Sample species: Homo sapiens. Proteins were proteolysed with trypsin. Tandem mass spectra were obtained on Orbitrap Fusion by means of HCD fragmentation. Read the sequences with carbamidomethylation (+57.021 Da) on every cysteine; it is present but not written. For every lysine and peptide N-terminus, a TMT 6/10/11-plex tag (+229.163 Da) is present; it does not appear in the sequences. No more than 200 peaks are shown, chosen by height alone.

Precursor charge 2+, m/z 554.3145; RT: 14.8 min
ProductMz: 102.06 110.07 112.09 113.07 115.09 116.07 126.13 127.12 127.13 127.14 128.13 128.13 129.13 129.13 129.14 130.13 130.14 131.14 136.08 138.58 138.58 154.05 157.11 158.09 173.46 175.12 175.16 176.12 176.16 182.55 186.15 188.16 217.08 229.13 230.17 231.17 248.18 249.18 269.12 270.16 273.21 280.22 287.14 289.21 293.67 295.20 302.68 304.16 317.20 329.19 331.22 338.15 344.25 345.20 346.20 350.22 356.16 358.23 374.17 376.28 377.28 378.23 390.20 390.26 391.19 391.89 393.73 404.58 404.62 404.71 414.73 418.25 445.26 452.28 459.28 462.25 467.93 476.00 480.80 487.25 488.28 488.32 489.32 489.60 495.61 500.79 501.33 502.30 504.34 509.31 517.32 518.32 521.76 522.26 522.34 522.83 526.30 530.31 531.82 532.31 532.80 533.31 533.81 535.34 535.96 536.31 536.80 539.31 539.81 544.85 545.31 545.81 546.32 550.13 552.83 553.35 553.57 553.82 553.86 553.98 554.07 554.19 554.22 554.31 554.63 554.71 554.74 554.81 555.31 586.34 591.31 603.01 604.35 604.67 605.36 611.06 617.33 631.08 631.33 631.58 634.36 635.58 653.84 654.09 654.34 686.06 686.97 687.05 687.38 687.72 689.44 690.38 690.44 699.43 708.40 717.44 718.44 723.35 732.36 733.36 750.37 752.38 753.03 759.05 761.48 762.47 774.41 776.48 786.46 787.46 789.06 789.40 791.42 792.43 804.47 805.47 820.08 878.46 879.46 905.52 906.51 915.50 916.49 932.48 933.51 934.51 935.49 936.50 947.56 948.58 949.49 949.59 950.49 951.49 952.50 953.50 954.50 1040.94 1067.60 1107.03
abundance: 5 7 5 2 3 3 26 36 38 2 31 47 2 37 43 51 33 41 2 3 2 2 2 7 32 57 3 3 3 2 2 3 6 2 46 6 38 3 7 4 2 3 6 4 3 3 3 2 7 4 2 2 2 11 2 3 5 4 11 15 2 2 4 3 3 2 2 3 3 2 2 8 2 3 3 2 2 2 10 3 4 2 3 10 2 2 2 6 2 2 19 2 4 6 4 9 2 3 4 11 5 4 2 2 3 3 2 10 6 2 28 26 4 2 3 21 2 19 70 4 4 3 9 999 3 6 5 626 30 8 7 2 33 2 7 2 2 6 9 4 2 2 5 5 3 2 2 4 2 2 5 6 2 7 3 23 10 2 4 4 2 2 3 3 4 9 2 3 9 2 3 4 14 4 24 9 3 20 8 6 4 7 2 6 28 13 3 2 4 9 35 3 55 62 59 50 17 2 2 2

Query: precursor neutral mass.
1106.614 Da; that is (m/z − 1.00728) times 2.

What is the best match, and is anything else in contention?
STVSLSER, confident, 99%

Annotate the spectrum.
102.06 (immonium E); 112.09 (immonium R-NH3); 126.13 (reporter ion); 127.12 (reporter ion); 127.13 (reporter ion); 127.14 (reporter ion); 128.13 (reporter ion); 128.13 (reporter ion); 129.13 (reporter ion); 129.13 (reporter ion); 129.14 (reporter ion); 130.13 (reporter ion); 130.14 (reporter ion); 131.14 (reporter ion); 157.11 (y1-H2O); 158.09 (y1-NH3); 175.12 (y1); 176.12 (y1 13C); 230.17 (whole tag); 231.17 (whole tag 13C); 287.14 (y2-NH3); 289.21 (a1); 304.16 (y2); 317.20 (b1); 374.17 (y3-NH3); 390.26 (a2); 391.19 (y3); 418.25 (b2); 487.25 (y4-NH3); 489.32 (a3); 517.32 (b3); 518.32 (b3 13C); 545.31 (prec-H2O++); 545.81 (prec-H2O++ 13C); 554.31 (prec++); 586.34 (b4-H2O); 591.31 (y5); 604.35 (b4); 605.36 (b4 13C); 689.44 (a5); 690.38 (y6); 690.44 (a5 13C); 699.43 (b5-H2O); 717.44 (b5); 718.44 (b5 13C); 776.48 (a6); 786.46 (b6-H2O); 787.46 (b6-H2O 13C); 791.42 (y7); 792.43 (y7 13C); 804.47 (b6); 805.47 (b6 13C); 905.52 (a7); 906.51 (a7 13C); 915.50 (b7-H2O); 933.51 (b7); 934.51 (b7 13C)

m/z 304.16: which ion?
Assignment for m/z 304.16: y2, i.e. the last 2 residues (ER), charge 1+.

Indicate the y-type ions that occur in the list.
y1, y2, y3, y5, y6 and y7.

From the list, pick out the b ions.
b1, b2, b3, b4, b5, b6 and b7.